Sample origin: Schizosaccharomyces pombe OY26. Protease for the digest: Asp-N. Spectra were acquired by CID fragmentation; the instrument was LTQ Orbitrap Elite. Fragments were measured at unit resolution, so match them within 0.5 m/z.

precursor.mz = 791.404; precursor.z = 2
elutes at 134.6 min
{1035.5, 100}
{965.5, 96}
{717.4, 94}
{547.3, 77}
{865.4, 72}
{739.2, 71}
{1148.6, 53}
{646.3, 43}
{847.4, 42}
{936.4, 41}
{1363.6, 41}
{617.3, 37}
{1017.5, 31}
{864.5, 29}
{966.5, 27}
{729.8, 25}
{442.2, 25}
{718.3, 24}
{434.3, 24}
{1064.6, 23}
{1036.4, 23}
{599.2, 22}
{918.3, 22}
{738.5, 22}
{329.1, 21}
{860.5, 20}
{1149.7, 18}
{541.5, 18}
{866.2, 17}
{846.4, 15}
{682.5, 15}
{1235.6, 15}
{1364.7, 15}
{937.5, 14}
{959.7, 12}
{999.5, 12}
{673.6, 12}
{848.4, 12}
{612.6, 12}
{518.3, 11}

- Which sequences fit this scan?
  DSVSEVTFAVLSQLS (confident, 99%)

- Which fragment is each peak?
  - y3-H2O+, 329.1
- y4+, 434.3
- b5+, 518.3
- y5+, 547.3
- b6-H2O+, 599.2
- b6+, 617.3
- y6+, 646.3
- y7+, 717.4
- y8-H2O+, 846.4
- b8-H2O+ or y8-NH3+, 847.4
- y8+, 864.5
- b8+, 865.4
- b8+ isotope, 866.2
- b9-H2O+, 918.3
- b9+, 936.4
- b9+ isotope, 937.5
- y9+, 965.5
- y9+ isotope, 966.5
- b10-H2O+, 1017.5
- b10+, 1035.5
- b10+ isotope, 1036.4
- y10+, 1064.6
- b11+, 1148.6
- b11+ isotope, 1149.7
- b12+, 1235.6
- b13+, 1363.6
- b13+ isotope, 1364.7

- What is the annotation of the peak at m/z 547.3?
  m/z 547.3 is assigned as y5+, that is, the last 5 residues (LSQLS), charge 1+.